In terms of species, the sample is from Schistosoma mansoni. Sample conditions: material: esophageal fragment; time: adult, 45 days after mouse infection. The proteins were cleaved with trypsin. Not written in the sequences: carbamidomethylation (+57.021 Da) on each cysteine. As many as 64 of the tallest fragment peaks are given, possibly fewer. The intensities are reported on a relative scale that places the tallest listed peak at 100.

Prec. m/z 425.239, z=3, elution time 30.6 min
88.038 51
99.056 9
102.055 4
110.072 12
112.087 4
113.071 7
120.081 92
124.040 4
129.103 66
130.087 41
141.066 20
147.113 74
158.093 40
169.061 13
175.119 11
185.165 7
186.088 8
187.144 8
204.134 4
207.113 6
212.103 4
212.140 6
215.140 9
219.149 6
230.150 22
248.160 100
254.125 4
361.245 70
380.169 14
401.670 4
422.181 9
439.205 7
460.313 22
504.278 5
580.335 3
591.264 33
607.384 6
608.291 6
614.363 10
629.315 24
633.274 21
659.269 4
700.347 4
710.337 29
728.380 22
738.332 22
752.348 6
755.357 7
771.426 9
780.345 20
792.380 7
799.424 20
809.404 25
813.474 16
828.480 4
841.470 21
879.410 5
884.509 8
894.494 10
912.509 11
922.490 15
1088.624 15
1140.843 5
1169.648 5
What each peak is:
147.113  y1 +K
248.160  y2 +T
361.245  y3 +I
460.313  y4 +V
607.384  y5 +F
1088.624  y9
580.335  y10 2+ +A
186.088  b2 +NA
129.103  y1-H2O
130.087  y1-NH3
230.150  y2-H2O
169.061  b2-NH3
439.205  b4-NH3
158.093  a2
187.144  internal IT-CO
212.103  internal PN
215.140  internal IT
112.087  R-NH3 immonium
120.081  F immonium
Best match: NANRPNFVITK (99%)
Modified residues: none
Explained intensity: 52%
Bond coverage: 7 of 10
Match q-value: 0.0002